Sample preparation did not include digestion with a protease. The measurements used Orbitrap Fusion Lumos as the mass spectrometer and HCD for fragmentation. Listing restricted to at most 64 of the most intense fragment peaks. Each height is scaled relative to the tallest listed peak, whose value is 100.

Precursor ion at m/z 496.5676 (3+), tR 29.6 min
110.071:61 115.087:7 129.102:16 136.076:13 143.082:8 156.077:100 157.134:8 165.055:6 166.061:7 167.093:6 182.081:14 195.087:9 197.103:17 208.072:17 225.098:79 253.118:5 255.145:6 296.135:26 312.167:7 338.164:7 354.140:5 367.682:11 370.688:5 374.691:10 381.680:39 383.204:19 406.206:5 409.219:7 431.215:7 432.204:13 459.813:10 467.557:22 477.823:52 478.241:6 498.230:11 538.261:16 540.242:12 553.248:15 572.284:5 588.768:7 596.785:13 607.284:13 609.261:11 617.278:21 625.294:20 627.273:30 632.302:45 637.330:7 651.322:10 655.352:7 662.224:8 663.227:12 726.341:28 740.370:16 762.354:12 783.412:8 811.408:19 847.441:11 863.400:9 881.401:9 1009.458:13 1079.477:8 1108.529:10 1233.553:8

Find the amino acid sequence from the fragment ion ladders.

Precursor m/z = 496.5676, charge = 3+, neutral mass = 1486.681 Da.

y series, read from the C-terminus, beginning at water plus a proton (19.018):
y1 156.077: +137.059 = H
y2 255.145: +99.068 = V
y3 312.167: +57.022 = G
y4 383.204: +71.037 = A
y5 498.230: +115.026 = D
y6 627.273: +129.043 = E
y7 726.341: +99.068 = V
y8 863.400: +137.059 = H
y10 1079.477: +216.077 = a gap that fits C + L/I, or D + T, or E + S (order open)
From: last y ion; to: whole peptide (MH+); difference: 408.21 = an open gap

Here is the b series, read from the N-terminus and starting from a proton (1.007):
b2 225.098: +224.091 = a gap that fits H + S (order open)
b3 296.135: +71.037 = A
b4 409.219: +113.084 = L/I
b6 625.294: +216.075 = a gap that fits C + L/I, or D + T, or E + S (order open)
b7 762.354: +137.060 = H
b 1233.553: +471.199 = an open gap
The last b ion falls 236.12 short of MH+ minus water, which corresponds to a gap that fits H + V (order open)

Putting the steps together: [224.091 Da]AL[216.075 Da]HVEDAGVH. This is not a full sequence. Mass does not tell L from I, so L stands for either.

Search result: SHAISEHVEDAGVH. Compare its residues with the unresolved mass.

224.091: SH, 224.091 by calculation
216.075: SE, 216.075 by calculation
Total: 1486.680 Da calculated, 1486.681 Da from the precursor.

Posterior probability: 99%
Interpreted peaks: y1 = 156.077 | b2 = 225.098 | imm. H = 110.071 | y12++ = 632.302 | b7++ = 381.680 | y6 = 627.273 | y7 = 726.341 | b3 = 296.135 | y13+++ = 467.557 | b12++ = 617.278 | b6 = 625.294 | y4 = 383.204 | a2 = 197.103 | b10++ = 553.248 | b6-H2O = 607.284 | y11++ = 596.785 | y8++ = 432.204 | y10++ = 540.242 | b7 = 762.354 | y5 = 498.230 | y6-H2O = 609.261 | y8 = 863.400 | y10 = 1079.477 | b12 = 1233.553 | b4 = 409.219 | b8++ = 431.215 | b11++ = 588.768 | y3 = 312.167 | y2 = 255.145 | b5-H2O = 478.241 | internal SEH = 354.140